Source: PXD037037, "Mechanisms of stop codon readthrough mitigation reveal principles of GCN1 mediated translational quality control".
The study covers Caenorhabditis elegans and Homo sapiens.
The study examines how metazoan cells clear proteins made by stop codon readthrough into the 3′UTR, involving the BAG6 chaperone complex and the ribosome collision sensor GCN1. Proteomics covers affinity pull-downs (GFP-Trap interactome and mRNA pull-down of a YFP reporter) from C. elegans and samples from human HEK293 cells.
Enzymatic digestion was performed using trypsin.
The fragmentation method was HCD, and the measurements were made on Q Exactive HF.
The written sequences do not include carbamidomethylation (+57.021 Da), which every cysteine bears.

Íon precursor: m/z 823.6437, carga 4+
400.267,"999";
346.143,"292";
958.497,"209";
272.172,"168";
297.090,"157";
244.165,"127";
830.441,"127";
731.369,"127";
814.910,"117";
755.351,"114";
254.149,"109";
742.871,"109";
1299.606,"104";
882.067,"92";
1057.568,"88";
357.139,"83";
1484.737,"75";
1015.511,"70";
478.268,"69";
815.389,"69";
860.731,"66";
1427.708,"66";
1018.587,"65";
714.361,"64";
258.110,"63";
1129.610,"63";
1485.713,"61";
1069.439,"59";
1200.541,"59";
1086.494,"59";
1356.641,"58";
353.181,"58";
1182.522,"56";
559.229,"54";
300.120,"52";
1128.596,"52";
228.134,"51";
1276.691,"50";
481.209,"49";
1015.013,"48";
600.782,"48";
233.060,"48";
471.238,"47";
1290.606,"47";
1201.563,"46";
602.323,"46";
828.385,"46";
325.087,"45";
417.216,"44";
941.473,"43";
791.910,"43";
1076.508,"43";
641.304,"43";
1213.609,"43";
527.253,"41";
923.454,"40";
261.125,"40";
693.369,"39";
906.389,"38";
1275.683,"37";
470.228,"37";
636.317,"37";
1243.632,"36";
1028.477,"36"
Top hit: IACYPVGSYHN[Deamidated]PSFGGVGPSDAVQVESDPRK (prob. 25%); IACYPVGSYHNPSFGGVGPSDAVQVESDPRK via the M+1 peak (prob. 15%)
Deamidation and a 13C precursor both add about 1 Da.
Precursor neutral mass: 3290.546 Da
Peaks accounted for (first sequence):
400.267,"999" (y3+);
346.143,"292" (?);
958.497,"209" (y8+);
272.172,"168" (?);
297.090,"157" (?);
244.165,"127" (?);
830.441,"127" (y7+);
731.369,"127" (y6+);
814.910,"117" (?);
755.351,"114" (?);
254.149,"109" (internal PVG);
742.871,"109" (y14++);
1299.606,"104" (?);
882.067,"92" (?);
1057.568,"88" (y9+);
357.139,"83" (internal GPSD);
1484.737,"75" (y14+);
1015.511,"70" (y20++ 13C);
478.268,"69" (?);
815.389,"69" (y23+++);
860.731,"66" (?);
1427.708,"66" (y13+);
1018.587,"65" (?);
714.361,"64" (y13++);
258.110,"63" (?);
1129.610,"63" (?);
1485.713,"61" (?);
1069.439,"59" (?);
1200.541,"59" (?);
1086.494,"59" (?);
1356.641,"58" (?);
353.181,"58" (?);
1182.522,"56" (?);
559.229,"54" (?);
300.120,"52" (internal N[Deamidated]PS);
1128.596,"52" (y10+);
228.134,"51" (internal VQ);
1276.691,"50" (?);
481.209,"49" (?);
1015.013,"48" (y20++);
600.782,"48" (?);
233.060,"48" (?);
471.238,"47" (y8-NH3++);
1290.606,"47" (?);
1201.563,"46" (?);
602.323,"46" (y5+);
828.385,"46" (?);
325.087,"45" (?);
417.216,"44" (internal YPVG);
941.473,"43" (y8-NH3+);
791.910,"43" (?);
1076.508,"43" (?);
641.304,"43" (internal PVGSYH);
1213.609,"43" (?);
527.253,"41" (?);
923.454,"40" (?);
261.125,"40" (internal YP);
693.369,"39" (?);
906.389,"38" (?);
1275.683,"37" (?);
470.228,"37" (internal PSDAV);
636.317,"37" (?);
1243.632,"36" (y11+);
1028.477,"36" (?)